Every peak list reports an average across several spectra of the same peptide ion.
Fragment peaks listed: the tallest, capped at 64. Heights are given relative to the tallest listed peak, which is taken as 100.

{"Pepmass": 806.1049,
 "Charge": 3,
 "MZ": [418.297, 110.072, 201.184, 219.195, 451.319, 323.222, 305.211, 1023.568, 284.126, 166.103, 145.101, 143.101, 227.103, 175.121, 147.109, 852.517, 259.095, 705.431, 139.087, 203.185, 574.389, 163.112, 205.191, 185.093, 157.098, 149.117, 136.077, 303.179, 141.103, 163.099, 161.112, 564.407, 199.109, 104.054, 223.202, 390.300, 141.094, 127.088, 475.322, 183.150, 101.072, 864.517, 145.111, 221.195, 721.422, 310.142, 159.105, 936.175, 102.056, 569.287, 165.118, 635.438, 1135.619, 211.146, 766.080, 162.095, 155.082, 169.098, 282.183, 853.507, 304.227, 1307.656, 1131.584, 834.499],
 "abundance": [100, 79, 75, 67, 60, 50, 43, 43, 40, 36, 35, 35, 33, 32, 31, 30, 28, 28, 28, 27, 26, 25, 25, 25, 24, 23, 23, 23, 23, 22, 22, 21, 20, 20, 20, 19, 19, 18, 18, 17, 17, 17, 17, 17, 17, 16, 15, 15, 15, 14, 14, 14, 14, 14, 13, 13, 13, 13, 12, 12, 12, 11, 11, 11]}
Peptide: [+304.2054]-IGVMFGNPETTTGGN[+0.9840]ALK[+304.2054], 0.99
Formula: C92[13C]14H174N26[15N]2O33S | Theoretical neutral mass: 2415.2929 Da | Bonds covered: 9 of 17 | Source protein: Protein RecA (recA, P0A7G6) | Location: 200-217 | Residues the ladder does not order: F5-N7, P8-T12, G13-N15
Fragment annotation:
451.319	y1
564.407	y2
635.438	y3
864.517	y6
418.297	b1
475.322	b2
574.389	b3
705.431	b4
1023.568	b7
834.499	b5-H2O
390.300	a1
102.056	Imm-E
104.054	Imm-M
305.211	cleaved tag

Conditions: Source organism: Escherichia coli. How were the ions fragmented? By HCD.